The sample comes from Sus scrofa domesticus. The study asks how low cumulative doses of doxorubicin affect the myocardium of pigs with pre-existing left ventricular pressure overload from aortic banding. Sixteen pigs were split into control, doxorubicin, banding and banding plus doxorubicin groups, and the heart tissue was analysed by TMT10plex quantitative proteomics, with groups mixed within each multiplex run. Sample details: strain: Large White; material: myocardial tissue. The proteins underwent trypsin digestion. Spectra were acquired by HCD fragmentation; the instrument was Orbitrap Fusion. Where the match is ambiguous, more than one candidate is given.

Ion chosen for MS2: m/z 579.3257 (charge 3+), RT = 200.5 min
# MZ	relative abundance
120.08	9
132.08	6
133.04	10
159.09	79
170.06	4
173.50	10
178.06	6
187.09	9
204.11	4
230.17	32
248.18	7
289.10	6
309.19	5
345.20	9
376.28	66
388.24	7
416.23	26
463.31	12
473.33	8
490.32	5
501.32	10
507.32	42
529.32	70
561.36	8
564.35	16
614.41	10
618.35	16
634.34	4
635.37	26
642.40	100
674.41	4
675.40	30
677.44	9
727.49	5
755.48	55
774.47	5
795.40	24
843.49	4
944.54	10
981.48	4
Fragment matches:
376.28  y1
507.32  y2
635.37  y3
795.40  y4
981.48  y5
345.20  b1
416.23  b2
529.32  b3
642.40  b4
755.48  b5
618.35  y3-17
388.24  a2
501.32  a3
614.41  a4
727.49  a5
289.10  internal C(+57.02)Q
133.04  immonium C(cam)
159.09  immonium W
230.17  cleaved tag
Likeliest peptide: (+229.16)-DALLLWC(+57.02)QMK(+229.16) (near certain)
Calculated monoisotopic mass: 1734.9567 Da
Mass error: -0.8 ppm
Matched intensity: 77%
Backbone bonds with an ion: 9 of 9
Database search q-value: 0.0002
Order not fixed by the main ion series: none